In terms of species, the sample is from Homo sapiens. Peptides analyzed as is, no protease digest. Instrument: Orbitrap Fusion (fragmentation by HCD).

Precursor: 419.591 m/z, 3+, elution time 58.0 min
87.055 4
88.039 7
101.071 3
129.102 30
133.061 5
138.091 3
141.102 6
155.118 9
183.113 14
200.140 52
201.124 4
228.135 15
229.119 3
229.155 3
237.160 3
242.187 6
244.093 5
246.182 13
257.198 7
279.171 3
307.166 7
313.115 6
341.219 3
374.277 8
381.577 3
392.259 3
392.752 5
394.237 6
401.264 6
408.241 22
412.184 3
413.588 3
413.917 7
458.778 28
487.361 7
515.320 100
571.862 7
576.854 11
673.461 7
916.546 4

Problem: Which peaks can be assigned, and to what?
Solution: 87.055 a1; 88.039 immonium D; 101.071 immonium Q; 200.140 a2; 201.124 int LD-CO; 228.135 b2; 229.119 int LD; 229.155 y2-NH3; 242.187 int IK; 244.093 int DQ; 246.182 y2; 257.198 int KK; 341.219 b3; 374.277 y3; 381.577 y10+++; 392.259 y7-H2O++; 392.752 y7-NH3++; 401.264 y7++; 413.588 prec-H2O+++; 413.917 prec-NH3+++; 458.778 y8++; 487.361 y4; 515.320 y9++; 571.862 y10++; 673.461 y6; 916.546 y8

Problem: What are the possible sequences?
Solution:
  NLLDQSVIKKV (99%)